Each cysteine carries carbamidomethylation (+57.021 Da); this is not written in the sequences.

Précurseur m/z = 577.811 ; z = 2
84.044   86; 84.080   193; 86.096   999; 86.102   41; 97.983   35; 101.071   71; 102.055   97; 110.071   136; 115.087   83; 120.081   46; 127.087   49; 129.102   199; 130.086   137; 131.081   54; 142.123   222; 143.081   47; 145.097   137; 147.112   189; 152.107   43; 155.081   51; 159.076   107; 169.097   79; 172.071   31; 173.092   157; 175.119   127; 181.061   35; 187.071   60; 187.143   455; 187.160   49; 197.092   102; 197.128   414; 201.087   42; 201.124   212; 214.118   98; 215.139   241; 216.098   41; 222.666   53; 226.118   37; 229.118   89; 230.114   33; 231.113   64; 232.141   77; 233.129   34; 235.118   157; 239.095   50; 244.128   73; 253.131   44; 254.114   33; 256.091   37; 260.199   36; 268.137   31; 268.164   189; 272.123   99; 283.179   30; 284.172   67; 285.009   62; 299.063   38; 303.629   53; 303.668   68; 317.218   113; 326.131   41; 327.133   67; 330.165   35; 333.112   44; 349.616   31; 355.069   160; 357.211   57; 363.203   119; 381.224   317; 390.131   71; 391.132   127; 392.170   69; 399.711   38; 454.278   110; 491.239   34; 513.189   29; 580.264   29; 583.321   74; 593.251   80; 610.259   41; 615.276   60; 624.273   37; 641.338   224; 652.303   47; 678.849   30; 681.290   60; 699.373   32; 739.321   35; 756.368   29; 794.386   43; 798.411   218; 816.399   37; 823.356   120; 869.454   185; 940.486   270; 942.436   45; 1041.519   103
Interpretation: ITAASQEHGLK [0.99]
PTMs: none | Chemical formula: C49H83N15O17 | Matched intensity: 55% | Backbone bonds with an ion: 9 of 10 | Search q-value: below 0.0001 | Source protein: Large ribosomal subunit protein bL20m (MRPL20, Q9BYC9) | Residues: 72-82 | Organism: Homo sapiens | Measured neutral mass: 1153.607 Da | Order not shown by the fragments: S5-Q6
Explained peaks: {"immonium L/I": 86.096, "a2": 187.143, "b2-H2O": 197.128, "y9": 940.486, "b2": 215.139, "y7": 798.411, "y1-H2O": 129.102, "immonium K-NH3": 84.080, "y1": 147.112, "b3-H2O": 268.164, "y8": 869.454, "int(TA)": 173.092, "y1-NH3": 130.086, "int(TA-CO)": 145.097, "immonium H": 110.071, "y3": 317.218, "y4": 454.278, "int(AS)": 159.076, "y10": 1041.519, "immonium E": 102.055, "immonium E-H2O": 84.044, "int(AA-CO)": 115.087, "y5": 583.321, "int(TAA)": 244.128, "immonium Q": 101.071, "b4": 357.211, "int(AS-CO)": 131.081, "int(TA-H2O)": 155.081, "int(AA)": 143.081, "int(SQ)": 216.098, "y7(2+)": 399.711, "int(TAA-H2O)": 226.118, "y2": 260.199, "int(AAS)": 230.114}

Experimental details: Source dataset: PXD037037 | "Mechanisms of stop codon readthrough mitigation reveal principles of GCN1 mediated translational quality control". Species listed for the study: Caenorhabditis elegans and Homo sapiens. Enzyme used for proteolysis: trypsin. Data were collected with HCD fragmentation on Q Exactive HF.